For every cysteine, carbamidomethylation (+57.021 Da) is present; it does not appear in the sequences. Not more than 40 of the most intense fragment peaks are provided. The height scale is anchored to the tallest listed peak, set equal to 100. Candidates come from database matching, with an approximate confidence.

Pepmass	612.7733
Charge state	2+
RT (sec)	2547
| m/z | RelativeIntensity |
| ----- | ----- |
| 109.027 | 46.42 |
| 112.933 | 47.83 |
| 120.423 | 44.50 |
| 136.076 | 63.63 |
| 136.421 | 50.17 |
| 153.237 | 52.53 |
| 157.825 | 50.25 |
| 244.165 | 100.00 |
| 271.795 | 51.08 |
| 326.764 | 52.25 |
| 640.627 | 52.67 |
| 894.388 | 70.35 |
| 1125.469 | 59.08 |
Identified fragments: 244.165 y(2) +PK, 894.388 y(7), 1125.469 y(10) +GSS, 136.076 immonium Y
Best candidate: VGSSDNEEYPK
Chance of being right: 90%
Elemental formula: C51H77N13O22
Theoretical neutral mass: 1223.5306 Da
Precursor error: +1.2 ppm
Explained intensity: 40%
Bond coverage: 3 of 10
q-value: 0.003
Organism: Physcomitrium patens
Residues whose order the peaks leave open: G2-S4, D5-Y9, P10-K11

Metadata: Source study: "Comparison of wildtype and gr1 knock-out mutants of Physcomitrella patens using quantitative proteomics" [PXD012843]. In terms of species, the sample is from Physcomitrium patens. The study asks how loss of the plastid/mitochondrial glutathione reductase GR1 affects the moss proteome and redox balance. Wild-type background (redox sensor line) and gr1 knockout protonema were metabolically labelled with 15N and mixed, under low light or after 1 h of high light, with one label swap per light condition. Recorded for this sample: material: protonema; treatment: low light; mixed genotypes: wild type background (plastid roGFP2 sensor line) and gr1 knockout. Proteolysis: trypsin. Mass spectrometer: Q Exactive. Fragmentation method: HCD.